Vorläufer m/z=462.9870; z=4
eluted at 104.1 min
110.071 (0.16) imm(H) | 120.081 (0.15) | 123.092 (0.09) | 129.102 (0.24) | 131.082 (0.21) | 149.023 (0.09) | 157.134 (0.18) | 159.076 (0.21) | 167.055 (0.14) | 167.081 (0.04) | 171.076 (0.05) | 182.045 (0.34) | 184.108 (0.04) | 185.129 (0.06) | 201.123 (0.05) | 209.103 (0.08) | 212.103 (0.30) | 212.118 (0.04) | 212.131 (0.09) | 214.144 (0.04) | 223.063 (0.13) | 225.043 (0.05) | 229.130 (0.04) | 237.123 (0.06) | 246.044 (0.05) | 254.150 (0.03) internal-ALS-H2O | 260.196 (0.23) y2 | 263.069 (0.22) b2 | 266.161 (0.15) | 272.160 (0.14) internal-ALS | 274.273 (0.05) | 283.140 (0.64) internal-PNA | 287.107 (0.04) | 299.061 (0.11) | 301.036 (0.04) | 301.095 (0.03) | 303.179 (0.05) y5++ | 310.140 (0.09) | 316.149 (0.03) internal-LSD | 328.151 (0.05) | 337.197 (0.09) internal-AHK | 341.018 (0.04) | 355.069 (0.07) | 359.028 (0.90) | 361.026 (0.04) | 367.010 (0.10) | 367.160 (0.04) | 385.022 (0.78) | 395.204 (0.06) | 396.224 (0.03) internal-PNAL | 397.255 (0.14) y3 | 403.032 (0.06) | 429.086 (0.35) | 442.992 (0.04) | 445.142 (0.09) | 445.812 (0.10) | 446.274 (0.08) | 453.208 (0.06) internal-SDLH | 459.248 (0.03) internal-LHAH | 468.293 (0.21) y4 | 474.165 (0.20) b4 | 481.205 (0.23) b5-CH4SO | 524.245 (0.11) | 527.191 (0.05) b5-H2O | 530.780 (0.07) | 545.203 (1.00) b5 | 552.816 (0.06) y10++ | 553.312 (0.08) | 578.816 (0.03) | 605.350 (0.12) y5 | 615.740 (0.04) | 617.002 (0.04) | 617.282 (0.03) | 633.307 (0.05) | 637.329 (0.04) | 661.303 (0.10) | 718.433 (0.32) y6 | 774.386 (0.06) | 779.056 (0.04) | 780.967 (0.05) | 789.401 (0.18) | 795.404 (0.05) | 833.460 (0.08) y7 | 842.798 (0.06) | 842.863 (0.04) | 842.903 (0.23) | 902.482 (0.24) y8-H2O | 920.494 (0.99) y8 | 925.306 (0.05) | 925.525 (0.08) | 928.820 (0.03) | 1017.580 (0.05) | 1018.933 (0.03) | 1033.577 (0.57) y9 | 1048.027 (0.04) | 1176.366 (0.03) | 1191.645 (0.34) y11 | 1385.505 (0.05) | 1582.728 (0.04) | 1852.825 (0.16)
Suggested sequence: DM[+15.9949]PNALSALSDLHAHKL (confidence 99%)
Modifications: oxidation on M2; Formula: C79H129N23O26S; Monoisotopic mass: 1847.9200 Da; Mass error: -0.6 ppm; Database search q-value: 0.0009; Source protein: Hemoglobin subunit alpha (HBA1, P69905); Taxon: Homo sapiens; Precursor neutral mass: 1847.919 Da

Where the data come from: Taxonomy: Homo sapiens. The analysis was done without digesting the sample with a protease.